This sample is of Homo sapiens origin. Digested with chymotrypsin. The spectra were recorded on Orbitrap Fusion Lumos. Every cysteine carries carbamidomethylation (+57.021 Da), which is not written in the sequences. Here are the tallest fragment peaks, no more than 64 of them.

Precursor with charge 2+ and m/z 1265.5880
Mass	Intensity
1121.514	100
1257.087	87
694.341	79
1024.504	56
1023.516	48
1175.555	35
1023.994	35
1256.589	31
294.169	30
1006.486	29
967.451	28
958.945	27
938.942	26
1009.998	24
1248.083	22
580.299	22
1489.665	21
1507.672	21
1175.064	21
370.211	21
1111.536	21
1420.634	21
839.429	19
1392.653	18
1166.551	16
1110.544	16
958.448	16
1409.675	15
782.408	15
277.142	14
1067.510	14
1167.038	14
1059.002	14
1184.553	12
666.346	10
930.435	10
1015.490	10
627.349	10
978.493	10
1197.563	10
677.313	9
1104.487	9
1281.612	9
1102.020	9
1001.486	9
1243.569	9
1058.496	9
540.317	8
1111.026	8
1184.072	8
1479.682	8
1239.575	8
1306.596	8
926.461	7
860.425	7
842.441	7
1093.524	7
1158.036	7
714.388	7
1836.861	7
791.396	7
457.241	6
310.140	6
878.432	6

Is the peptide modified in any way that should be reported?
Negative.

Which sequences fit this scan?
HRGTQNPSQDQGNSPSGKGISSQY
Posterior probability: 99%

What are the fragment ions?
b2-NH3 at 277.142, b2 at 294.169, y2 at 310.140, int. PSGK at 370.211, int. PSGKGI at 540.317, b5 at 580.299, a6 at 666.346, b6-NH3 at 677.313, b6 at 694.341, y7 at 782.408, b7 at 791.396, y8 at 839.429, b8-H2O at 860.425, b8 at 878.432, y9 at 926.461, b18-NH3²⁺ at 930.435, b18²⁺ at 938.942, b19-H2O²⁺ at 958.448, b19-NH3²⁺ at 958.945, b19²⁺ at 967.451, a9 at 978.493, b9 at 1006.486, b20-NH3²⁺ at 1015.490, y10 at 1023.516, b20²⁺ at 1023.994, b20²⁺ isotope at 1024.504, b21-H2O²⁺ at 1058.496, b21-NH3²⁺ at 1059.002, b21²⁺ at 1067.510, y11-NH3 at 1093.524, b22-H2O²⁺ at 1102.020, b10-NH3 at 1104.487, y11 at 1110.544, b22²⁺ at 1111.026, b22²⁺ isotope at 1111.536, b10 at 1121.514, b23-NH3²⁺ at 1166.551, b23-NH3²⁺ isotope at 1167.038, b23²⁺ at 1175.064, b23²⁺ isotope at 1175.555, prec-H2O²⁺ at 1256.589, prec-NH3²⁺ at 1257.087, y13 at 1281.612, b12 at 1306.596, y14-NH3 at 1392.653, y14 at 1409.675, b13 at 1420.634, a14 at 1479.682, b14-H2O at 1489.665, b14 at 1507.672, y18 at 1836.861

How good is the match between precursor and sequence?
Calculation gives m/z 1265.5869, hence an error of +0.9 ppm.

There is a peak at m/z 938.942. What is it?
m/z 938.942 is assigned as b18²⁺, that is, the first 18 residues (HRGTQNPSQDQGNSPSGK), charge 2+.

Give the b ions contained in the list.
b2, b5, b6, b7, b8, b9, b10, b12, b13, b14, b18, b19, b20, b21, b22 and b23.

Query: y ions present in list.
y2, y7, y8, y9, y10, y11, y13, y14 and y18.